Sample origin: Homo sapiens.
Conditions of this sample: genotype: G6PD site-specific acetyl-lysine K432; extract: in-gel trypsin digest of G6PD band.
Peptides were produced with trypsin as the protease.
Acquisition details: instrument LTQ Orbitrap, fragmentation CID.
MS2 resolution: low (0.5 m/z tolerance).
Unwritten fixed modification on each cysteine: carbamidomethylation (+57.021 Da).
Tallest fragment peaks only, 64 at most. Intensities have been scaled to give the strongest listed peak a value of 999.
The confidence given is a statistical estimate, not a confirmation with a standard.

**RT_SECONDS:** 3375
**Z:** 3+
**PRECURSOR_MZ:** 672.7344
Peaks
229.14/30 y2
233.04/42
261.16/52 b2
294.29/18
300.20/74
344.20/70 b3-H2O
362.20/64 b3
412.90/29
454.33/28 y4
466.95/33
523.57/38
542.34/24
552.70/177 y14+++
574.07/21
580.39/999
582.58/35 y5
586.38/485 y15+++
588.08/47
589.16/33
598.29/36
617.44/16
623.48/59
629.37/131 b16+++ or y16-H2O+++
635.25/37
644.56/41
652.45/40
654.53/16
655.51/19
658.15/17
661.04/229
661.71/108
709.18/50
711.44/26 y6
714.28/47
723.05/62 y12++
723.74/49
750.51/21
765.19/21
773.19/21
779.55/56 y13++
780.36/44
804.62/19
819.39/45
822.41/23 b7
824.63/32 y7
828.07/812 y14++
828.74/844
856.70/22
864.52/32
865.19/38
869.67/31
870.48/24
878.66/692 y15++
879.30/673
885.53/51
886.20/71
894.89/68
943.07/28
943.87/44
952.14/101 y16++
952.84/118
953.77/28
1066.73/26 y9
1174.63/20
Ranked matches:
* IFTPLLHQIELEKPKPI	99%
Modified residues: none
Elemental formula: C97H158N22O24
Calculated mass: 2015.1819 Da
Precursor mass error: -0.3 ppm
Share of listed intensity explained: 40%
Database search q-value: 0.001
Source protein: Glucose-6-phosphate 1-dehydrogenase (G6PD, P11413)
Location: 464-480
Neutral mass: 2015.181 Da